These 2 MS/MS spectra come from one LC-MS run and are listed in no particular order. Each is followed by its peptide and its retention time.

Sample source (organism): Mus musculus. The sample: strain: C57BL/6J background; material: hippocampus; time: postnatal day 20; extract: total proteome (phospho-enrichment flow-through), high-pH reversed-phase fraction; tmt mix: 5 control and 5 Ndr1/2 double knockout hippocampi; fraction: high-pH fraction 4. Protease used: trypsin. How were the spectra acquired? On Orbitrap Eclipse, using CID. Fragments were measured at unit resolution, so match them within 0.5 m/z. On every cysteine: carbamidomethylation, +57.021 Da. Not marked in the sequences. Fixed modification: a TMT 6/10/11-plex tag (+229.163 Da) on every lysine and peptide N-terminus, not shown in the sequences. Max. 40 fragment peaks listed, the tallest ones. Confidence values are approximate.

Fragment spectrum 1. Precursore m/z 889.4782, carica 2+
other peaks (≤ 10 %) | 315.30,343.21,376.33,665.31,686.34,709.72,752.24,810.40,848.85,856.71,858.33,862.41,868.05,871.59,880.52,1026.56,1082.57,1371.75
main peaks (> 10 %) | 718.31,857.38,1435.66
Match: IPQQNSESAM[+15.9949]AK - 99%
Identified fragments: 315.30 is a1; 343.21 is b1; 376.33 is y1; 665.31 is y4; 718.31 is y11^2; 810.40 is b5; 1026.56 is b7; 1435.66 is y11
tR = 41.6 min

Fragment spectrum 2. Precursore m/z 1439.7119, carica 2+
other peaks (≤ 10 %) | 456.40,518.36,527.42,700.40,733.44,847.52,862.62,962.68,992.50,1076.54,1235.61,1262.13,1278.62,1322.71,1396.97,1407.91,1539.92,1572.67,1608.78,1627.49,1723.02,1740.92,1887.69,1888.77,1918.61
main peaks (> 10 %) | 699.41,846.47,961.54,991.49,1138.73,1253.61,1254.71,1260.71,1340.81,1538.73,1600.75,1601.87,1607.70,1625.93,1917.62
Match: ILAGDYEFDSPYW[+15.9949]DDISQAAK - 90%
Identified fragments: 456.40 is b2; 518.36 is y3; 527.42 is b3; 699.41 is b5; 700.40 is b5 iso1; 733.44 is y5; 846.47 is y6; 847.52 is y6 iso1; 862.62 is b6 or y13-17^2; 961.54 is y7; 962.68 is y7 iso1; 991.49 is b7; 992.50 is b7 iso1; 1076.54 is y8; 1138.73 is b8; 1235.61 is b9-18; 1253.61 is b9; 1254.71 is b9 iso1; 1260.71 is y9-18; 1278.62 is y9; 1322.71 is b10-18; 1340.81 is b10; 1538.73 is y11; 1539.92 is y11 iso1; 1572.67 is a12; 1600.75 is b12; 1601.87 is b12 iso1; 1607.70 is y12-18; 1625.93 is y12; 1740.92 is y13; 1887.69 is y14; 1888.77 is y14 iso1
tR = 133.0 min